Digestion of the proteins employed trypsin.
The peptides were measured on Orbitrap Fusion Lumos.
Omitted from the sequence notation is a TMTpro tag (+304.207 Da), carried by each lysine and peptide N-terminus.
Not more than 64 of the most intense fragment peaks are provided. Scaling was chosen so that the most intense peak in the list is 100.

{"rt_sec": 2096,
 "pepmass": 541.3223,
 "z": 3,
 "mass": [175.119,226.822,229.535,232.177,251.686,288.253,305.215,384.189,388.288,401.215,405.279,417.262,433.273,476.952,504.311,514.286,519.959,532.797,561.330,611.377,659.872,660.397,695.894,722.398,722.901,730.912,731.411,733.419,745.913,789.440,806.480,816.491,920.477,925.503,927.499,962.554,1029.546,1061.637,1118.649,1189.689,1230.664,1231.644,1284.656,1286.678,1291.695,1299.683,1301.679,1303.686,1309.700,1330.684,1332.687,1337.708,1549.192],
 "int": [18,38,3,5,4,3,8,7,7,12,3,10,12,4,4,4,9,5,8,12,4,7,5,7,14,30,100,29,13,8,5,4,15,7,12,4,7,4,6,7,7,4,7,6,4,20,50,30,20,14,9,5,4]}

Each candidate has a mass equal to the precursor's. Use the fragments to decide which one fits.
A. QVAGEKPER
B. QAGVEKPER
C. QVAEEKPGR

Choose B, QAGVEKPER. The b and y ions that match come to 9 for A, 13 for B and 3 for C.

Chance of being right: 99%
Fragment annotation:
ion	m/z
y1	175.119
y3	401.215
y4^2+	417.262
y5	962.554
y6	1061.637
y7	1118.649
y8	1189.689
b1	433.273
b2	504.311
b3	561.330
b4	660.397
b5	789.440
b6^2+	611.377
y3-NH3	384.189
y4-NH3	816.491
a1	405.279
cleaved tag	305.215